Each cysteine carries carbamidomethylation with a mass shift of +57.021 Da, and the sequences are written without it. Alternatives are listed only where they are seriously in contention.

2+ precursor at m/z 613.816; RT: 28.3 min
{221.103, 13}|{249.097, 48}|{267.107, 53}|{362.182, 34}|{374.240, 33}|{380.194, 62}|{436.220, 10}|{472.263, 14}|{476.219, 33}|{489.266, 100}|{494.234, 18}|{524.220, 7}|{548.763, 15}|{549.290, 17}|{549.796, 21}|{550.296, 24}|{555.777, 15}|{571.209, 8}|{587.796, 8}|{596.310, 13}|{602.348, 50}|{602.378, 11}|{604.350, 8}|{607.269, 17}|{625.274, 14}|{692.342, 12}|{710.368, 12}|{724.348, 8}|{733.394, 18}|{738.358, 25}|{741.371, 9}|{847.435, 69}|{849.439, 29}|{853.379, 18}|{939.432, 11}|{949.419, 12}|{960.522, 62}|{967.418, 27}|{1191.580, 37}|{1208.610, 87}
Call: EHLNMLN[Deamidated]NLK [0.98]
Modifications: deamidation on N7 | Molecular formula: C52H87N15O17S | Intensity explained: 72% | Bonds covered: 8 of 9 | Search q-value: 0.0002 | From protein: Sec translocon accessory complex subunit YajC (CCNA_02071, A0A0H3CB17) | Location: 37-46 | Taxon: Caulobacter vibrioides | Order not fixed by the main ion series: L9-K10
Fragment annotation: {"b2-H2O": 249.097, "b2": 267.107, "b3-H2O": 362.182, "y3": 374.240, "b3": 380.194, "b4-H2O": 476.219, "y4": 489.266, "b4": 494.234, "y9^2": 549.290, "y9^2 iso1": 549.796, "y9^2 iso2": 550.296, "y5": 602.348, "b5-H2O": 607.269, "b5": 625.274, "a6": 710.368, "y6": 733.394, "b6": 738.358, "y7": 847.435, "b7": 853.379, "a8": 939.432, "b8-H2O": 949.419, "y8": 960.522, "b8": 967.418}

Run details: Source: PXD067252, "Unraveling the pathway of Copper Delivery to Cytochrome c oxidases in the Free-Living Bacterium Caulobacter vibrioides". The sample was sourced from Caulobacter vibrioides NA1000. Proteins were digested with trypsin. Mass spectrometer used: timsTOF Pro.